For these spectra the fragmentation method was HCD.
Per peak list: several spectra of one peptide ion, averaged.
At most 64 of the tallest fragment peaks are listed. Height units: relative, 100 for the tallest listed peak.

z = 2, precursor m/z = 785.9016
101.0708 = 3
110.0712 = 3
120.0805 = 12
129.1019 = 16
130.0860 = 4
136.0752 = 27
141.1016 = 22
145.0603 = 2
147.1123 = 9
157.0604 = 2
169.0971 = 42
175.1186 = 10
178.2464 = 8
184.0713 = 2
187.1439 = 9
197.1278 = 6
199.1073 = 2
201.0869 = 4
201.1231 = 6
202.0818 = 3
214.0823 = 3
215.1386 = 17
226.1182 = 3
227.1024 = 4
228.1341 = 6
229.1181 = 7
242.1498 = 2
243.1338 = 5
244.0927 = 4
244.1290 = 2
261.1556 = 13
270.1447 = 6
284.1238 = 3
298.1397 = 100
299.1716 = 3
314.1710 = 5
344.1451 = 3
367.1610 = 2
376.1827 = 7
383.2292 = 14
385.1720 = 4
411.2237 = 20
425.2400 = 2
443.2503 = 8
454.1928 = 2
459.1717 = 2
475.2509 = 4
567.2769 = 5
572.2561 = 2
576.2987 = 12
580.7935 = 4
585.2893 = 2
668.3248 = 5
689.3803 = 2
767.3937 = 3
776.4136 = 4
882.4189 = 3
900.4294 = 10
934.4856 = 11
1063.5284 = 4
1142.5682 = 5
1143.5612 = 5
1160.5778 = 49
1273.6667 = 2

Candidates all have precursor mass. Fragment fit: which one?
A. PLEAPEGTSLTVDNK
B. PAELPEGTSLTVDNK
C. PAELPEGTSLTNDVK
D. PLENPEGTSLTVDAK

Answer: B
b and y ions matched to peaks: 13 for A, 16 for B, 14 for C and 1 for D.

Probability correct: 99%
Explained peaks:
y1-18	129.10
y1-17	130.09
a2	141.10
y1	147.11
b2	169.10
internal-LT-28	187.14
internal-LT-18	197.13
internal-PE-28	199.11
internal-AE	201.09
internal-SL	201.12
internal-LT	215.14
internal-PE	227.10
internal-EL	243.13
y2-17	244.13
y2	261.16
a3	270.14
internal-PEG	284.12
b3	298.14
internal-AEL	314.17
y3	376.18
a4	383.23
internal-PEGT	385.17
b4	411.22
y4	475.25
y5	576.30
y11(2+)	580.79
internal-PEGTSL	585.29
y6	689.38
y7	776.41
b9	882.42
y9	934.49
y10	1063.53
y11-18	1142.57
y11-17	1143.56
y11	1160.58
y12	1273.67